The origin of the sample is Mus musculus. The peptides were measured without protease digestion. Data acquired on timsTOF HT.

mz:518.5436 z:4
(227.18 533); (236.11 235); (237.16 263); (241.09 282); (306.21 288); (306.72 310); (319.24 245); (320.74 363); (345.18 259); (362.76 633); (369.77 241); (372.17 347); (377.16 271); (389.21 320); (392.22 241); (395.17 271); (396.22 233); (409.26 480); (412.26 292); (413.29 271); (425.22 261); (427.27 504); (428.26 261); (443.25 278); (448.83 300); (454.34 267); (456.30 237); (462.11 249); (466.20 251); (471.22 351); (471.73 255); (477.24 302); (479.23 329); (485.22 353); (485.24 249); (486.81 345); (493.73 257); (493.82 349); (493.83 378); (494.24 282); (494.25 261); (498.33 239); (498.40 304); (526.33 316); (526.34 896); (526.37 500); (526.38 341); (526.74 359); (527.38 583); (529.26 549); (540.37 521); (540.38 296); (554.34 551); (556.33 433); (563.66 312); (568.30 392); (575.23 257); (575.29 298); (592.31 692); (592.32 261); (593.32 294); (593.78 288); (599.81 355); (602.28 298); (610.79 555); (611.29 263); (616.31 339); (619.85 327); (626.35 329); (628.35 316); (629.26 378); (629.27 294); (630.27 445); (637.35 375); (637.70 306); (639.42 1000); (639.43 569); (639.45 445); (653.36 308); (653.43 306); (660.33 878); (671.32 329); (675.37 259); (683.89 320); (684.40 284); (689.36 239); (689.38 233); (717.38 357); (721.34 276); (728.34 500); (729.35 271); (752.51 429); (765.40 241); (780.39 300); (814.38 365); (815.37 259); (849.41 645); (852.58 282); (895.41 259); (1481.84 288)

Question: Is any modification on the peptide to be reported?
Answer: Yes, this peptide carries acetylation on the N-terminus.

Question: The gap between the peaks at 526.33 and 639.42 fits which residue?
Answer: The observed gap, 113.09, agrees with the residue mass of leucine or isoleucine (L/I), 113.08.

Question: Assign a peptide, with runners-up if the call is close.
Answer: (+42.01)-AGKKVLIVYAHQEPKSFN
Confidence in the match: almost certain, 99%

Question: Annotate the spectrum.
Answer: 592.31 -> y5; 721.34 -> y6; 849.41 -> y7; 425.22 -> y7^2; 493.73 -> y8^2; 529.26 -> y9^2; 610.79 -> y10^2; 660.33 -> y11^2; 653.36 -> y17^3; 427.27 -> b4; 526.33 -> b5; 639.42 -> b6; 752.51 -> b7; 477.24 -> y4-18; 575.29 -> y5-17; 485.22 -> y8-17^2; 602.28 -> y10-17^2; 409.26 -> b4-18; 372.17 -> internal YAH; 377.16 -> internal HQE-18; 395.17 -> internal HQE; 413.29 -> internal GKKV; 454.34 -> internal KVLI; 466.20 -> internal AHQE; 494.24 -> y8^2 isotope

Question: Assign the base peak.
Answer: The annotation at m/z 639.42 is b6, which stands for the first 6 residues (AGKKVL), charge 1+.

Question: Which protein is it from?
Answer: Ribosyldihydronicotinamide dehydrogenase [quinone] (Nqo2, Q9JI75), residues 2 to 19.

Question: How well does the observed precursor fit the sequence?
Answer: Error +9.2 ppm vs. calculated m/z 518.5388.